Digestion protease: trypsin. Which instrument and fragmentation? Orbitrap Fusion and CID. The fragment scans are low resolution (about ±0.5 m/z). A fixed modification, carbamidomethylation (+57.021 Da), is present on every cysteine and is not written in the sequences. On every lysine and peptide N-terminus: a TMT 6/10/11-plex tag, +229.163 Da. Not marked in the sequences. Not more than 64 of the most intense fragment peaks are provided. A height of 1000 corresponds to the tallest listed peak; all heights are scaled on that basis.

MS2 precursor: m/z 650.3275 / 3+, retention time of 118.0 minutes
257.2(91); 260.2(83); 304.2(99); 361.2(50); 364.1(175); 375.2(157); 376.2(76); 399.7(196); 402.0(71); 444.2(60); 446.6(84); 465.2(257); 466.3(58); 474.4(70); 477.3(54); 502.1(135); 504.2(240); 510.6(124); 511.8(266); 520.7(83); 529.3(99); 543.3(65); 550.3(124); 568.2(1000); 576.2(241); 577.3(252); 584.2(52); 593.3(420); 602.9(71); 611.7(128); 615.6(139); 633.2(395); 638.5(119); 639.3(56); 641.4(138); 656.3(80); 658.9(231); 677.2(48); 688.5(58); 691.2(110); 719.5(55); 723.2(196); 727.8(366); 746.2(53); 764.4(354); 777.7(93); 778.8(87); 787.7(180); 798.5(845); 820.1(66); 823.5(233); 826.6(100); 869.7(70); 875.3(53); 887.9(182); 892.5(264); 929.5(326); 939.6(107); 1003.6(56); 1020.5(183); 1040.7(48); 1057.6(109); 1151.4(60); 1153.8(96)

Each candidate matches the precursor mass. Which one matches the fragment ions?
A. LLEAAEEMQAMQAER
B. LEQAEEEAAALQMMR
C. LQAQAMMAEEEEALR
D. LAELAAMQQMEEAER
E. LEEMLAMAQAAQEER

Select D (LAELAAMQQMEEAER). b and y ion matches: 5 for A, 7 for B, 3 for C, 18 for D and 1 for E.

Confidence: 0.99
Peak annotations: 304.2 y2, 375.2 y3, 504.2 y4, 633.2 y5, 764.4 y6, 892.5 y7, 446.6 y7++, 1020.5 y8, 510.6 y8++, 1151.4 y9, 576.2 y9++, 611.7 y10++, 543.3 b3, 656.3 b4, 727.8 b5, 798.5 b6, 929.5 b7, 465.2 b7++, 1057.6 b8, 529.3 b8++, 593.3 b9++, 658.9 b10++, 723.2 b11++, 823.5 b13++, 887.9 b14++, 746.2 y6-H2O, 875.3 y7-NH3, 602.9 y10-H2O++, 638.5 b4-H2O or y11-H2O++